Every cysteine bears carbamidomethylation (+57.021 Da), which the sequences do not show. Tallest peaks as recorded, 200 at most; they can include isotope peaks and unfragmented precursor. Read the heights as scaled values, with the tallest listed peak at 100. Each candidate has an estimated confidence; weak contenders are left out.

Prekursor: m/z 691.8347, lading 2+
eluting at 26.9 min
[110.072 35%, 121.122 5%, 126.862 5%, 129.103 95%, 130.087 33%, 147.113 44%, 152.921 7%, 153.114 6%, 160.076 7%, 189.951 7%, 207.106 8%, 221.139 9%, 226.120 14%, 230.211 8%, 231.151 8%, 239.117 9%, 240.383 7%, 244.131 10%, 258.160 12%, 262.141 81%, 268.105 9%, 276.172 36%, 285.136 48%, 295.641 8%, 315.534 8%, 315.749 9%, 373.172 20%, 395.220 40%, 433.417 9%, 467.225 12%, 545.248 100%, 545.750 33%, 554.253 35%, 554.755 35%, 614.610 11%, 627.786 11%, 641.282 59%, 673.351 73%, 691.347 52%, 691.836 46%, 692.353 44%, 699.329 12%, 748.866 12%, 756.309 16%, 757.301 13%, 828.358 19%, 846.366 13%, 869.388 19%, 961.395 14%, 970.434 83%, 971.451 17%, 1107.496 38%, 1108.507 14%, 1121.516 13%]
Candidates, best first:
1. KFHTLDSYEDK, probability 0.99
Elemental formula: C62H91N15O21
Mass error: +2.5 ppm
Measured neutral mass: 1381.655 Da
Matched peaks: {"147.113": "y1", "262.141": "y2", "554.253": "y4", "641.282": "y5", "756.309": "y6", "869.388": "y7", "970.434": "y8", "1107.496": "y9", "627.786": "y10++", "276.172": "b2", "1121.516": "b9", "129.103": "y1-H2O", "130.087": "y1-NH3", "244.131": "y2-H2O", "373.172": "y3-H2O", "545.248": "y9-H2O++", "258.160": "b2-H2O", "395.220": "b3-H2O", "691.836": "p++", "239.117": "HT internal", "285.136": "FH internal", "467.225": "HTLD internal", "110.072": "imm(H)", "545.750": "y9-H2O++ isotope", "1108.507": "y9 isotope"}

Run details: The material is from Homo sapiens. Peptide fragmentation: HCD.